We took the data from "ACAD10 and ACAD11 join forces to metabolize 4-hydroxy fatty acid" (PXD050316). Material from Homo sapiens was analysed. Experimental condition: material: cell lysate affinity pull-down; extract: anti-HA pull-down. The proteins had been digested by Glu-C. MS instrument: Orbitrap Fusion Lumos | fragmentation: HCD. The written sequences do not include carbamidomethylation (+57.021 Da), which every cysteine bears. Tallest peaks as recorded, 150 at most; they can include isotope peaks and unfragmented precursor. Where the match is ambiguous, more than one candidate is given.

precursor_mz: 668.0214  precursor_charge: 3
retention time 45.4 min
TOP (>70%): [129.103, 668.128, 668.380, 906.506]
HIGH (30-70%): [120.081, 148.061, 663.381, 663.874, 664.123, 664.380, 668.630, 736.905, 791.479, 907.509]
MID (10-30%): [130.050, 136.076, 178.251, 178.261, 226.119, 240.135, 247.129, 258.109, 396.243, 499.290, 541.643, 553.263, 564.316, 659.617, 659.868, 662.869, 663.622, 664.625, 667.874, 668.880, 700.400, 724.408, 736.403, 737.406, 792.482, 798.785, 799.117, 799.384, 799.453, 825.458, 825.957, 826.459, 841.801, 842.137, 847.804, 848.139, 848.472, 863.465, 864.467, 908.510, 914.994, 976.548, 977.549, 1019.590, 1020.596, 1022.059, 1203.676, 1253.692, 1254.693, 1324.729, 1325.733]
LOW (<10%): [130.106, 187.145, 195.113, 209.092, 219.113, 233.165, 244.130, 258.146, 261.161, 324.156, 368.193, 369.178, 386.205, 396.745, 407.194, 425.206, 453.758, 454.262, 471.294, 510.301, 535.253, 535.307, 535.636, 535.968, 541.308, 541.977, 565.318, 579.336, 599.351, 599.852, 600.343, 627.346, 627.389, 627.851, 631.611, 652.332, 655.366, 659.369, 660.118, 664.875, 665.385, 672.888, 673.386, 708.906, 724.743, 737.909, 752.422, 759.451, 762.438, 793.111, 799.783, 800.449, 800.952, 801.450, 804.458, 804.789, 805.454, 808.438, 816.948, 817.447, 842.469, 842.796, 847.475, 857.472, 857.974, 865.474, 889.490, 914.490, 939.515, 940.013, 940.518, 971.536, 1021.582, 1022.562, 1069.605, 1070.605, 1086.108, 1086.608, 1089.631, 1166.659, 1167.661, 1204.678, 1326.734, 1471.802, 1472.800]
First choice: SSGNKLLYILNPPETQVE (strong, 90%)
Modified residues: none; Chemical formula: C89H144N22O30; Mass error: +0.2 ppm; Bond coverage: 8 of 17; Organism: Homo sapiens
Explained peaks:
ion	m/z
y1-H2O	130.050
imm(Y)	136.076
y1	148.061
y2	247.129
b7	700.400
y7	799.384
b8	863.465
b8 iso1	864.467
b8 iso2	865.474
y16++	914.490
y16++ iso1	914.994
b9	976.548
b9 iso1	977.549
b10	1089.631
b11	1203.676
b11 iso1	1204.678